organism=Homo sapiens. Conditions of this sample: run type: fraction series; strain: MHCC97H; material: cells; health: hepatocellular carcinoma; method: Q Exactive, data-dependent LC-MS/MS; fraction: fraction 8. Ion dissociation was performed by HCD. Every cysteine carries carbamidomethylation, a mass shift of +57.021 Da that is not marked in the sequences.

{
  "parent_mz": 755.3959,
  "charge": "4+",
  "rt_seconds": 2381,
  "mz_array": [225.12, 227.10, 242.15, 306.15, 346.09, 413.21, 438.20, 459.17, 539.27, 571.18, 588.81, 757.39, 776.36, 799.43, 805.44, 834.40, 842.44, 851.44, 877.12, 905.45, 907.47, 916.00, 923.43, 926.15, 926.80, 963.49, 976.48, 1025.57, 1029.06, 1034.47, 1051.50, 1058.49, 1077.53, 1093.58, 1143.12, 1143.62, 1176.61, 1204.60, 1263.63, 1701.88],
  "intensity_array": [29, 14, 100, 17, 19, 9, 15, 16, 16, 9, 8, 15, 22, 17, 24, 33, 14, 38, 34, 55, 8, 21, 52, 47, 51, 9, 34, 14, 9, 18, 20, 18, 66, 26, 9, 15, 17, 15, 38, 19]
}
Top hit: LQFSEQVENIKPEIVSVTAACEELRK isolated at M+1
Conf.: high, 90%
Next best: none in contention
Formula: C131H217N35O44S
Protein match: Protein diaphanous homolog 1 (DIAPH1, O60610)
Protein positions: 944-969
Protein's organism: Homo sapiens
Measured neutral mass: 3017.554 Da (M+1 peak)
Stretches of unproven order: L1-Q2, S4-Q6, N9-K11, P12-V15, C21-K26
Ion assignments:
y6+	834.40
y7+	905.45
y8+	976.48
y9+	1077.53
y9++	539.27
y10+	1176.61
y10++	588.81
y11+	1263.63
y15+	1701.88
y15++	851.44
y18++	1029.06
y19++	1093.58
y20++	1143.12
y23+++	877.12
y24+++	926.15
b2+	242.15
y15-H2O++	842.44
b2-NH3+	225.12
b9-NH3+	1058.49
internal PE	227.10
y20++ 13C	1143.62